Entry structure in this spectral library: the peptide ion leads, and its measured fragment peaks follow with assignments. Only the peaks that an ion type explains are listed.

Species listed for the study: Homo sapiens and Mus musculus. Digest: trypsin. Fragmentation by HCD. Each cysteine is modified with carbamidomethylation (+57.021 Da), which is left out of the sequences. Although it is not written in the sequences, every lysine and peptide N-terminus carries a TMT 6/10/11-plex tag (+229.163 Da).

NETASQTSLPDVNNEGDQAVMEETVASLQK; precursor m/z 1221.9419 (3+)
#1 213.086/27 internal PD
#2 230.169/67 cleaved tag
#3 244.091/10 internal NE
#4 312.154/15 internal PDV
#5 376.275/86 y1
#6 426.199/21 internal PDVN
#7 473.254/32 b2
#8 504.333/71 y2
#9 574.301/34 b3
#10 617.417/49 y3
#11 645.343/41 b4
#12 704.449/93 y4
#13 732.379/26 b5
#14 775.485/100 y5
#15 860.424/41 b6
#16 874.553/30 y6
#17 961.479/45 b7
#18 975.594/30 y7
#19 1030.493/58 b8-H2O
#20 1048.505/88 b8
#21 1104.639/24 y8
#22 1133.598/16 a9
#23 1143.577/70 b9-H2O
#24 1161.588/89 b9
#25 1233.677/19 y9
#26 1364.720/45 y10
#27 1373.651/15 b11
#28 1463.780/24 y11
#29 1472.736/14 b12
Estimated probability: 99%

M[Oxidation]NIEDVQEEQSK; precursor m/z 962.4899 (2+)
#1 230.169/74 cleaved tag
#2 376.275/25 y1
#3 377.206/6 b1
#4 427.250/20 b2-CH4SO
#5 463.307/20 y2
#6 491.249/5 b2
#7 540.335/7 b3-CH4SO
#8 591.367/14 y3
#9 604.331/5 b3
#10 669.375/11 b4-CH4SO
#11 720.408/9 y4
#12 784.404/41 b5-CH4SO
#13 849.440/11 y5
#14 883.472/8 b6-CH4SO
#15 930.490/100 parent-CH4SO^2
#16 977.513/12 y6
#17 1011.528/11 b7-CH4SO
#18 1076.574/19 y7
#19 1140.574/9 b8-CH4SO
#20 1191.599/8 y8
#21 1320.658/9 y9
Estimated probability: 99%

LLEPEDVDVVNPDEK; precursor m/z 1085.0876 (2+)
#1 230.170/92 cleaved tag
#2 315.259/31 a1
#3 342.129/14 internal PED
#4 343.254/72 b1
#5 376.275/37 y1
#6 428.344/9 a2
#7 441.198/6 internal PEDV
#8 456.338/54 b2
#9 487.306/8 y2-H2O
#10 505.318/67 y2
#11 556.224/15 internal PEDVD
#12 557.385/22 a3
#13 585.380/100 b3
#14 620.347/4 y3
#15 699.392/4 y4-H2O
#16 717.397/75 y4
#17 811.472/8 b5
#18 814.415/5 y5-NH3
#19 831.438/36 y5
#20 926.501/36 b6
#21 930.505/20 y6
#22 1025.568/8 b7
#23 1029.577/17 y7
#24 1076.090/5 parent-H2O^2
#25 1076.578/6 parent-NH3^2
#26 1140.594/35 b8
#27 1144.594/9 y8
#28 1239.665/14 b9
#29 1243.662/12 y9
#30 1338.729/11 b10
#31 1452.770/14 b11
#32 1584.784/22 y12
#33 1664.853/6 b13
Estimated probability: 99%

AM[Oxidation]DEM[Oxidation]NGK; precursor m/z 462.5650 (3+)
#1 230.169/19 cleaved tag
#2 273.212/5 a1
#3 301.207/14 b1
#4 376.274/13 y1
#5 384.244/9 b2-CH4SO
#6 433.297/100 y2
#7 448.240/6 b2
#8 499.271/38 b3-CH4SO
#9 530.315/7 y3-NH3
#10 563.268/14 b3
#11 628.312/9 b4-CH4SO
#12 692.316/3 b4
Estimated probability: 99%

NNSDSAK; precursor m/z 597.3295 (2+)
#1 230.169/100 cleaved tag
#2 344.213/26 b1
#3 376.275/29 y1
#4 447.312/14 y2
#5 458.256/18 b2
#6 534.345/73 y3
#7 588.819/41 parent-NH3^2
#8 649.370/17 y4
#9 660.317/73 b4
#10 736.404/18 y5
#11 747.340/13 b5
#12 818.384/19 b6
#13 850.447/9 y6
Estimated probability: 99%